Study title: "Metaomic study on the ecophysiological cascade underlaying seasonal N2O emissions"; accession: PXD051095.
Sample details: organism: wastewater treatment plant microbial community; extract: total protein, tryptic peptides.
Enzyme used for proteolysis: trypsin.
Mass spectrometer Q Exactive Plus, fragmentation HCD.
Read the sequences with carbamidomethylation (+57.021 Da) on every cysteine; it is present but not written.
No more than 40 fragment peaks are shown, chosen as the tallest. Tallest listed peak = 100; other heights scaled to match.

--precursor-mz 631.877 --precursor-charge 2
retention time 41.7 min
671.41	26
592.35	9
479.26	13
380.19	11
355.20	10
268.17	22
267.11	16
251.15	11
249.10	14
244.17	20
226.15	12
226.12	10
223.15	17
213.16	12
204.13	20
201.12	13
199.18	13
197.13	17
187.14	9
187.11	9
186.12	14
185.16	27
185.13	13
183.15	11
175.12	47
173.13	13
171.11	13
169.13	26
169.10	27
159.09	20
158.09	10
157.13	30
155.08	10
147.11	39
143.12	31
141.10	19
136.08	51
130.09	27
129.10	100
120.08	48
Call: VLEHIPVSALGK
Estimated probability: 85%
Modified residues: none | Chemical formula: C58H99N15O16 | Monoisotopic mass: 1261.7394 Da | Intensity explained: 37% | Cleavages seen: 5 of 11
Marked peaks: 129.10 (y1-H2O), 130.09 (y1-NH3), 147.11 (y1), 185.16 (a2), 186.12 (y2-H2O), 187.11 (y2-NH3), 204.13 (y2), 213.16 (b2), 355.20 (int. PVSA), 380.19 (int. LEH), 479.26 (b4), 592.35 (b5), 671.41 (y7)